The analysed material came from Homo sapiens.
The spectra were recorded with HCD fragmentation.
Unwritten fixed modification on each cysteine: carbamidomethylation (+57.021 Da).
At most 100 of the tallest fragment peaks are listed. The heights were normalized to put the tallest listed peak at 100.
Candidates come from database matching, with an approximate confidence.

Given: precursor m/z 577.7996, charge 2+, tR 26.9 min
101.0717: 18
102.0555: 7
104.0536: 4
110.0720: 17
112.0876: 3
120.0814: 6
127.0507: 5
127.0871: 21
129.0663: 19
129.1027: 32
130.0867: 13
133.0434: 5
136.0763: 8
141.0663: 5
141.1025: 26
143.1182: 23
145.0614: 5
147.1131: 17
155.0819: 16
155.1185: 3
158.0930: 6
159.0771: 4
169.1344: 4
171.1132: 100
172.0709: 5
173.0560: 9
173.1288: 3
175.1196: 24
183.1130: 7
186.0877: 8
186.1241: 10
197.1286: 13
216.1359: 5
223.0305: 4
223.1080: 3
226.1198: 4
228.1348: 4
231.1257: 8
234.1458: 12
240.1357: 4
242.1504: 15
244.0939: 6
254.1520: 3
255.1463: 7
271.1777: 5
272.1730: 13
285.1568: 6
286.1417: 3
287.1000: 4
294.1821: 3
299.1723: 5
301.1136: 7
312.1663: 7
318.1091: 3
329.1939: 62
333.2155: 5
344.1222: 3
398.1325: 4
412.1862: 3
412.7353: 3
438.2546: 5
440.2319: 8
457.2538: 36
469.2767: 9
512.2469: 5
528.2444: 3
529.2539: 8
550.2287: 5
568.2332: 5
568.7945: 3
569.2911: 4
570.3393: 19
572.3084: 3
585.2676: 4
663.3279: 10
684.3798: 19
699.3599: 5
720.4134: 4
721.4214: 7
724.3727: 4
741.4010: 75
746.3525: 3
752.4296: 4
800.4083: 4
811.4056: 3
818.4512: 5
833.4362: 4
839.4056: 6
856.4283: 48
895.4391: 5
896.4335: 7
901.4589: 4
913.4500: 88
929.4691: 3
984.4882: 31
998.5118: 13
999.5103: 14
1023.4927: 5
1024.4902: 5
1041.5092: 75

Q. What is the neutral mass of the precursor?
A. By the relation M = (m/z − 1.00728) × 2, M is 1153.585 Da.

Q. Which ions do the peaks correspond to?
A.
| m/z | ion |
|---|---|
| 175.1196 | y1 +R |
| 272.1730 | y2 +P |
| 329.1939 | y3 +G |
| 457.2538 | y4 +Q |
| 570.3393 | y5 +L |
| 684.3798 | y6 +N |
| 741.4010 | y7 +G |
| 856.4283 | y8 +N(+0.98) |
| 913.4500 | y9 +G |
| 984.4882 | y10 +A |
| 1041.5092 | y11 +G |
| 171.1132 | b2 +LG |
| 242.1504 | b3 +A |
| 299.1723 | b4 +G |
| 585.2676 | b7 +N(+0.98)GN |
| 158.0930 | y1-NH3 |
| 255.1463 | y2-NH3 |
| 312.1663 | y3-NH3 |
| 724.3727 | y7-NH3 |
| 839.4056 | y8-NH3 |
| 1024.4902 | y11-NH3 |
| 568.2332 | b7-NH3 |
| 143.1182 | a2 |
| 271.1777 | a4 |
| 568.7945 | precursor-H2O++ |
| 569.2911 | precursor-NH3++ |
| 129.0663 | int. GA |
| 145.0614 | int. GN(+0.98)-CO |
| 172.0709 | int. GN |
| 173.0560 | int. GN(+0.98) |
| 186.0877 | int. QG |
| 228.1348 | int. NL |
| 244.0939 | int. AGN(+0.98) |
| 285.1568 | int. GNL |
| 287.1000 | int. N(+0.98)GN |
| 301.1136 | int. GAGN(+0.98) |
| 344.1222 | int. GN(+0.98)GN |
| 101.0717 | imm(Q) |
| 112.0876 | imm(R-NH3) |

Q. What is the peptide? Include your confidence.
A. LGAGN(+0.98)GNLQGPR
Confidence: 0.99
Likely interfering peptide: GPPTTAVPCPR/2 at m/z 576.79, with b2 155.0819, y4 529.2539, y6 699.3599, y7 800.4083, y8 901.4589, y9 998.5118